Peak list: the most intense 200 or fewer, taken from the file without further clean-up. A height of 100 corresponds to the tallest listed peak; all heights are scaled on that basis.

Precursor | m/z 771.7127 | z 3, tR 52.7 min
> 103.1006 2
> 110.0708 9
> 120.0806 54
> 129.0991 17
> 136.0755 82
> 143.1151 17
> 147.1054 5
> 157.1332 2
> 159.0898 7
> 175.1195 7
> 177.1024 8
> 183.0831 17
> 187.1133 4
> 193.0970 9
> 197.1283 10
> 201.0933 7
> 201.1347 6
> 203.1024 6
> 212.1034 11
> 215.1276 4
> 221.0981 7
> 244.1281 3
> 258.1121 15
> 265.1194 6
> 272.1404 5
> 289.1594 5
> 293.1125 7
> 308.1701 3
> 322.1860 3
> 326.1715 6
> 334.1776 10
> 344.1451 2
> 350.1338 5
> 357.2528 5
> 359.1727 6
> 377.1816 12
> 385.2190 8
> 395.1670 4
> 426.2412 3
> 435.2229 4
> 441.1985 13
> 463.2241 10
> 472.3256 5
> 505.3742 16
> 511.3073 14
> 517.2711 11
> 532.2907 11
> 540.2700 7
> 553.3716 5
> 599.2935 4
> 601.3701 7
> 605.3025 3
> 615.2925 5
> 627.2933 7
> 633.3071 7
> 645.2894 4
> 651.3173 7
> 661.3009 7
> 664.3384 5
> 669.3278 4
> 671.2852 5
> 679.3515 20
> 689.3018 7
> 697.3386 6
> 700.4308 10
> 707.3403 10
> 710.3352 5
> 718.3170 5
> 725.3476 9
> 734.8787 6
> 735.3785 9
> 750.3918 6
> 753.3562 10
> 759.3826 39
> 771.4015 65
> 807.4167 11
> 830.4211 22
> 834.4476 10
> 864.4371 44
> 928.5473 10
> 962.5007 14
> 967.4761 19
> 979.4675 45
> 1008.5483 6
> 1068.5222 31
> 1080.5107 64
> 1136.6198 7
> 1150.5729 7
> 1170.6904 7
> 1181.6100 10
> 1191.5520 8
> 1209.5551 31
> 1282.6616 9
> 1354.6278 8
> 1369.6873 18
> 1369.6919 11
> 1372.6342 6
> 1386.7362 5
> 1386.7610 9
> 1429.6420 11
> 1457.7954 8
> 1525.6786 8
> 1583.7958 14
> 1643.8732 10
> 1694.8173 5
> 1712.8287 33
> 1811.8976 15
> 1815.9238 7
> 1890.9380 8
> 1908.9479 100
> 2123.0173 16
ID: EAGFPVEDVSTITHAPEMLGGR (secure, 99%)
Calculated mass: 2312.1107 Da | Intensity explained: 34% | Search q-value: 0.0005 | Neutral mass: 2312.116 Da
Assignments: Imm-H = 110.0708, Imm-F = 120.0806, y1 = 175.1195, b3 = 258.1121, y3-NH3 = 272.1404, y3 = 289.1594, int(PVE) = 326.1715, int(VED) = 344.1451, int(MLGG) = 359.1727, y4-NH3 = 385.2190, int(PVED) = 441.1985, int(PVEDV) = 540.2700, y14²⁺ = 734.8787, y14²⁺ 13C = 735.3785, y7 = 759.3826, y8 = 830.4211, y9 = 967.4761, y10 = 1068.5222, y11 = 1181.6100, y12 = 1282.6616, y13 = 1369.6873, y15 = 1583.7958, y16-H2O = 1694.8173, y16 = 1712.8287, y17 = 1811.8976, y18-H2O = 1890.9380, y18 = 1908.9479

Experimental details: Peptides were generated by digestion with trypsin.